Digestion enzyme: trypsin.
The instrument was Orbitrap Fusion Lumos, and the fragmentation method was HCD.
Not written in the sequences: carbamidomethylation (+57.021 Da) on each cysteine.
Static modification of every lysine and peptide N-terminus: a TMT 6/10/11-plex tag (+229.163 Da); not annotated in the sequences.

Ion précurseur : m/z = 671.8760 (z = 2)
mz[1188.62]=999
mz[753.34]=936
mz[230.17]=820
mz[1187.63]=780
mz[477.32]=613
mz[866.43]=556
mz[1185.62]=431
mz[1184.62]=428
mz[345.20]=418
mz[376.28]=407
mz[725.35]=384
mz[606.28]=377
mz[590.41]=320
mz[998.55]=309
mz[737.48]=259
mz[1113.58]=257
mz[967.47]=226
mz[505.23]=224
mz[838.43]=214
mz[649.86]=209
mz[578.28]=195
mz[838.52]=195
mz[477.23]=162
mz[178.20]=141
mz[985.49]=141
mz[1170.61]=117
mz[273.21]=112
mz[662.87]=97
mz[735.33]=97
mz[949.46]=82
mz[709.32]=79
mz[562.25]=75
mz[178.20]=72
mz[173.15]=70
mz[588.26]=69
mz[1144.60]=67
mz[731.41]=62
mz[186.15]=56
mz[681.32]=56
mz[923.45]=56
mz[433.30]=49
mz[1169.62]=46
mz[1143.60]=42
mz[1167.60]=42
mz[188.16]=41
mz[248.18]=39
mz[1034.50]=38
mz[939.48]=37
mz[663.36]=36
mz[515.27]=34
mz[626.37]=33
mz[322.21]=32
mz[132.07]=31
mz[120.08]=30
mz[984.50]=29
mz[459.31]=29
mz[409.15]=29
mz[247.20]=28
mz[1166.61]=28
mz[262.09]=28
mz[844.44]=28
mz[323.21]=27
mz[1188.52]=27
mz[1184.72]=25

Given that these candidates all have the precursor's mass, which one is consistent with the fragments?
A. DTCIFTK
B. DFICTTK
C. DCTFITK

DCTFITK, option C.

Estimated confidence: 99%
Ions assigned: 120.08 (imm. F) | 230.17 (whole tag) | 262.09 (int(CT)) | 345.20 (b1) | 376.28 (y1) | 409.15 (int(CTF)) | 459.31 (y2-H2O) | 477.23 (a2) | 477.32 (y2) | 505.23 (b2) | 578.28 (a3) | 588.26 (b3-H2O) | 590.41 (y3) | 606.28 (b3) | 662.87 (p-H2O++) | 663.36 (p-NH3++) | 725.35 (a4) | 735.33 (b4-H2O) | 737.48 (y4) | 753.34 (b4) | 838.43 (a5) | 838.52 (y5) | 866.43 (b5) | 939.48 (a6) | 949.46 (b6-H2O) | 967.47 (b6) | 998.55 (y6)